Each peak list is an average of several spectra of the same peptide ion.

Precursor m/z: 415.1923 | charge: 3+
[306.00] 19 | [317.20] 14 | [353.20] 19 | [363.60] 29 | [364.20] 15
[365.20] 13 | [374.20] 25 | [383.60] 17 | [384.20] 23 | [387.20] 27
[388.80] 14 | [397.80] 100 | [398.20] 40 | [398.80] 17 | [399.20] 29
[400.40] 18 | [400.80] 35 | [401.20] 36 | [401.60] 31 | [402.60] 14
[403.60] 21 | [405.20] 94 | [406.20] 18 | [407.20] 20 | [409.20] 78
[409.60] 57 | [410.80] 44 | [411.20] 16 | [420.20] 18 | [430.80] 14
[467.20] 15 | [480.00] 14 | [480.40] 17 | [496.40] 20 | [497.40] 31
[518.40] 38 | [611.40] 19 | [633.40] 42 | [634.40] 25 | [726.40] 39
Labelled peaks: 405.20: y3, 518.40: y4, 633.40: y5, 317.20: y5++, 374.20: y6++, 430.80: y7++, 384.20: b3, 497.40: b4, 611.40: b5, 726.40: b6, 420.20: b7++, 409.20: parent-H2O+++, 406.20: y3 iso1
Candidates:
1. HMDLNDLEEK 99%
Chemical formula: C51H82N14O20S
Bonds covered: 5 of 9
Stretches of unproven order: H1-D3, E8-K10

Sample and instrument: Taxon: Danio rerio. Fragmentation by CID. Fragment masses are of low resolution, good to about 0.5 m/z.